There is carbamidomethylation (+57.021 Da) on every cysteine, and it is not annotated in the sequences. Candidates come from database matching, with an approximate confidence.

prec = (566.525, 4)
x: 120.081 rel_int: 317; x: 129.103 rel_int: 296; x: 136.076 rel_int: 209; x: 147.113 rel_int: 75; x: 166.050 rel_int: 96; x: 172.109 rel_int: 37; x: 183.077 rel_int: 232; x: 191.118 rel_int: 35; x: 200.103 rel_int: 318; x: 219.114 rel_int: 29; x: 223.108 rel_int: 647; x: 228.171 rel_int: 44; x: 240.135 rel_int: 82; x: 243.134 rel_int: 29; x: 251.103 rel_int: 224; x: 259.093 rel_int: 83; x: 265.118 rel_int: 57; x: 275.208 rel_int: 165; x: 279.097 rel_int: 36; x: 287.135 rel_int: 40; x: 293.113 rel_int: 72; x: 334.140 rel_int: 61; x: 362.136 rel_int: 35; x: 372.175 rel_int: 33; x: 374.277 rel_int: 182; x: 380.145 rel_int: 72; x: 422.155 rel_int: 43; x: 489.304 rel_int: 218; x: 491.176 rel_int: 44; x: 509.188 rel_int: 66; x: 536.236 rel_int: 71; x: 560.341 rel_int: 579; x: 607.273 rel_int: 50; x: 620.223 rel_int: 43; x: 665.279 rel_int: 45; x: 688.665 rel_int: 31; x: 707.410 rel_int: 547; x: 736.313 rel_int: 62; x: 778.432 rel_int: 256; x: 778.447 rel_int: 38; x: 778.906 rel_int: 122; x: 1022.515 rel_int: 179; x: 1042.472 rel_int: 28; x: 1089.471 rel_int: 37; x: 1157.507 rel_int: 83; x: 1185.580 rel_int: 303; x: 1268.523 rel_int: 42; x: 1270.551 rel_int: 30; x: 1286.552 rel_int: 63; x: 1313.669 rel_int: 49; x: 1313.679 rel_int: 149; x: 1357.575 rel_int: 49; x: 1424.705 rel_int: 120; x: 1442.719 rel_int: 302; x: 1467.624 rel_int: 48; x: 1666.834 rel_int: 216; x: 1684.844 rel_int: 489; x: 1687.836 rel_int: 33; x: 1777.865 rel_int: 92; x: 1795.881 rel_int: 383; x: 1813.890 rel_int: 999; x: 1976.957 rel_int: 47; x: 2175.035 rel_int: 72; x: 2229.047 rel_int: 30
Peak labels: y15 = 1813.890, int SY-CO = 223.108, y5 = 560.341, y6 = 707.410, y14 = 1684.844, y15-H2O = 1795.881, b2 = 200.103, imm F = 120.081, y10 = 1185.580, y12 = 1442.719, y1-H2O = 129.103, b2-NH3 = 183.077, int SY = 251.103, y4 = 489.304, y14-H2O = 1666.834, imm Y = 136.076, y3 = 374.277, y9 = 1022.515, y2 = 275.208, y12-H2O = 1424.705, int EE = 259.093, y1 = 147.113, int YE = 293.113, int SYE = 380.145, int EKYD = 536.236, int SYEE = 509.188, int FAD = 334.140, int YE-CO = 265.118, y11 = 1313.669, b12-H2O = 1467.624, y16 = 1976.957, int VK = 228.171, int YEE = 422.155, b3 = 287.135, y7 = 778.447, a2 = 172.109, int YD = 279.097, int SYE-H2O = 362.136, int AF-CO = 191.118, int EEI = 372.175, y17+++ = 688.665, int EI = 243.134, int AF = 219.114
Best hit: AQSYEEIEKYDEAFADVKK
Chance of being right: 99%
Calculated monoisotopic mass: 2262.0692 Da
Intensity explained: 84%
Bonds covered: 15 of 18

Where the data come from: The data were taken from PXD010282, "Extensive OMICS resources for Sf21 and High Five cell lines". The study covers Spodoptera frugiperda and Trichoplusia ni. Conditions of this sample: strain: High Five; material: cells; extract: tryptic peptides, high pH reversed-phase prefractionated; method: MaxQuant Andromeda peak list, HCD FTMS. The protease used was trypsin. The software merged each recognised isotope cluster into one peak at charge 1.